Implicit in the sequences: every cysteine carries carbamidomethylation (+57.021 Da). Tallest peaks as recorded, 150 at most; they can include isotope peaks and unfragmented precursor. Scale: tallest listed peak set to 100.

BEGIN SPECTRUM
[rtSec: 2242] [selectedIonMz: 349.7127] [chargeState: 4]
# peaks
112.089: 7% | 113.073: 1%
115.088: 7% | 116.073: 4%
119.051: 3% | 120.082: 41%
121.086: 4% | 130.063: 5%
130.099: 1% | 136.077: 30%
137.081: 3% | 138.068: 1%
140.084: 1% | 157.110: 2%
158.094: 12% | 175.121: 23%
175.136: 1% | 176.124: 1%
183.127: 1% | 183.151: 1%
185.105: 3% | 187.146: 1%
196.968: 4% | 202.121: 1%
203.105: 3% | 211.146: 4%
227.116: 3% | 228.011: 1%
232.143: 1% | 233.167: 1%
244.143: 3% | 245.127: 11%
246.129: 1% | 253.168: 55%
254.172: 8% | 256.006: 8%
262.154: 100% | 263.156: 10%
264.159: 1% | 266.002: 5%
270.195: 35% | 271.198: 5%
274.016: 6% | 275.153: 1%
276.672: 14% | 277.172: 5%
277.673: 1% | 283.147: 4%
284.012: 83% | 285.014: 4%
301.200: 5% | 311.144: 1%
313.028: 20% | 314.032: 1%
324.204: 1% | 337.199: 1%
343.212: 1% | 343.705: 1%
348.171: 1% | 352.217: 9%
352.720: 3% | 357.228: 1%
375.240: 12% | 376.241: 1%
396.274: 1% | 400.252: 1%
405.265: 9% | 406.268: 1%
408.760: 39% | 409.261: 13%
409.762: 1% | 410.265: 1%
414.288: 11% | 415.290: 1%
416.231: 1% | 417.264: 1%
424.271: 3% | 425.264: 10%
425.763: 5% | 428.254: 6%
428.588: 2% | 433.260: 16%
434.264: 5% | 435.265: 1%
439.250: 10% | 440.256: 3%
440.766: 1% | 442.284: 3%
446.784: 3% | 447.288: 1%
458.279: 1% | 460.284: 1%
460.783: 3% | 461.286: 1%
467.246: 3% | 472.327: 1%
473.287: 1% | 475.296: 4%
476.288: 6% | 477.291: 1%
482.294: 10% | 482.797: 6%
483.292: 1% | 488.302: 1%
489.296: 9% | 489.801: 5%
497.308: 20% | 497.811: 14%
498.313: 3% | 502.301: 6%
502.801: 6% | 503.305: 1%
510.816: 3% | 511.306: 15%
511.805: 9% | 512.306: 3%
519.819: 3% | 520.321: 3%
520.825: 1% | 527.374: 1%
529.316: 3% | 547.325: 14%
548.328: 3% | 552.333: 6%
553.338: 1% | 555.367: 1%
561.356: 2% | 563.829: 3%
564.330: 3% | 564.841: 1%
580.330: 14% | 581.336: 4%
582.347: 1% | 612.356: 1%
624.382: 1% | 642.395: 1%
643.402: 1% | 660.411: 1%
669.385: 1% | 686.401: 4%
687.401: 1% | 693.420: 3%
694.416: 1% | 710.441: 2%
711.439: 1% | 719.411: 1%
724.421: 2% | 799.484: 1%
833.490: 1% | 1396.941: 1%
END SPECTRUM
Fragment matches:
ion	m/z
y1 +R	175.121
y2 +S	262.154
y3 +I	375.240
y4 +T	476.288
y5 +A	547.325
y6^2 +R	352.217
y7^2 +L	408.760
y8^2 +F	482.294
y9^2 +Y	563.829
y10^3 +R	428.254
b2 +LR	270.195
b3 +Y	433.260
b4 +F	580.330
b5 +L	693.420
b6^2 +R	425.264
b7^2 +A	460.783
b8^2 +T	511.306
y1-18	157.110
y1-17	158.094
y2-18	244.143
y2-17	245.127
y3-18	357.228
y4-18	458.279
y5-18	529.316
y6-17	686.401
y6-18^2	343.212
y6-17^2	343.705
y7-17	799.484
y8-18^2	473.287
b2-17	253.168
b3-17	416.231
b8-18^2	502.301
a3	405.265
a4	552.333
int YF-28	283.147
int YF	311.144
int FLR	417.264
int LRAT	442.284
int RYF	467.246
int FLRA	488.302
Imm-R-17	112.089
Imm-F	120.082
Imm-Y	136.077
Imm-F iso1	121.086
Imm-Y iso1	137.081
y1 iso1	176.124
y2-17 iso1	246.129
b2-17 iso1	254.172
y2 iso1	263.156
y2 iso2	264.159
b2 iso1	271.198
y6^2 iso1	352.720
y3 iso1	376.241
a3 iso1	406.268
y7^2 iso1	409.261
y7^2 iso2	409.762
y7^2 iso3	410.265
b6^2 iso1	425.763
y10^3 iso1	428.588
b3 iso1	434.264
b3 iso2	435.265
b7^2 iso1	461.286
y4 iso1	477.291
y8^2 iso1	482.797
b8-18^2 iso1	502.801
b8-18^2 iso2	503.305
b8^2 iso1	511.805
b8^2 iso2	512.306
y5 iso1	548.328
a4 iso1	553.338
y9^2 iso1	564.330
b4 iso1	581.336
y6-17 iso1	687.401
Ranking:
#1 LRYFLRATISR [0.99]
Modifications: none; Precursor mass error: +5.0 ppm; Intensity explained: 66%; Cleavages seen: 10 of 10; From protein: Vacuolar protein sorting-associated protein 26B (VPS26B, Q4G0F5); Position in protein: 126-136; Protein's organism: Homo sapiens; Order not shown by the fragments: none

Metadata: This one is from Homo sapiens. Enzymatic digestion was performed using trypsin. The peptide ions were fragmented by HCD.